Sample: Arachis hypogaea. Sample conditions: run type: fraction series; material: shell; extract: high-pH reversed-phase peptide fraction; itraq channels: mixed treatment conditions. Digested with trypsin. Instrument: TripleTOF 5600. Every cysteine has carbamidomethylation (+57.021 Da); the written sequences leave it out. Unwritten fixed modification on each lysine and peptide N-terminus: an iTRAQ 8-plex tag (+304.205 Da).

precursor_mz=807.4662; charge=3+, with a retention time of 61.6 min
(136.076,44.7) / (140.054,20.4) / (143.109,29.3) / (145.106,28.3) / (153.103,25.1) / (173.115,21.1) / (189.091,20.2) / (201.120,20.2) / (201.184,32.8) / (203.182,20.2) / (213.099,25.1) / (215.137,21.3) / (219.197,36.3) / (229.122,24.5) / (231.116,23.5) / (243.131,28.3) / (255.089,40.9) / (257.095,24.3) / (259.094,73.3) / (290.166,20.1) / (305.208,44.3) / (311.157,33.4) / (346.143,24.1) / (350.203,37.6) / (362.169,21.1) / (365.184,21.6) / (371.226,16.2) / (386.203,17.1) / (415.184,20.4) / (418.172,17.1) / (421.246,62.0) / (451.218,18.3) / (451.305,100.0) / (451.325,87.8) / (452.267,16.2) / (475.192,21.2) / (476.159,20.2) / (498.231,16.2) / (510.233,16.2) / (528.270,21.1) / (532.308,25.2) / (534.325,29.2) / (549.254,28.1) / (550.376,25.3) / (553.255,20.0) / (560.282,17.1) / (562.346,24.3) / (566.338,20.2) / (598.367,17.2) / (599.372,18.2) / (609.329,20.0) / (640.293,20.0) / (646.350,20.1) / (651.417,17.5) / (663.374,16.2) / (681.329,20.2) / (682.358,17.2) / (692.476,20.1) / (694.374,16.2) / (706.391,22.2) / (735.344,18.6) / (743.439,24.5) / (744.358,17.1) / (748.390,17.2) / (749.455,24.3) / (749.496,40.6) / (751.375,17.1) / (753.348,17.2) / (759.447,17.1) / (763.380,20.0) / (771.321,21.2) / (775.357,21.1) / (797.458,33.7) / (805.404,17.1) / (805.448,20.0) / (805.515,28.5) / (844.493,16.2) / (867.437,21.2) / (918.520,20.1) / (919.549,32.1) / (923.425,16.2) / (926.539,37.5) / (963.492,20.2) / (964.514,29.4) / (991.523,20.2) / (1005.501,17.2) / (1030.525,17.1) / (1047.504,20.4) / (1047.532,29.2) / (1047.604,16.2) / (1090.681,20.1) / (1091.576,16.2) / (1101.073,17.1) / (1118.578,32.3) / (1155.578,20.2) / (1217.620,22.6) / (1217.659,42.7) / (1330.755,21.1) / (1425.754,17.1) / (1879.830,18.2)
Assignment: ELEELEAVLVELGLQK
Confidence: 90%
Other candidates: -
Chemical formula: C95[13C]14H186N24[15N]2O34
Calculated monoisotopic mass: 2419.4035 Da
Error: -11.0 ppm
Intensity explained: 14%
Bond coverage: 8 of 15
Fragment assignments: 451.325 [y1], 562.346 [y2-NH3], 692.476 [y3], 743.439 [y11-NH3^2], 749.496 [y4], 918.520 [b5], 1047.532 [b6], 1090.681 [y7], 1118.578 [b7], 1217.659 [b8], 1330.755 [b9]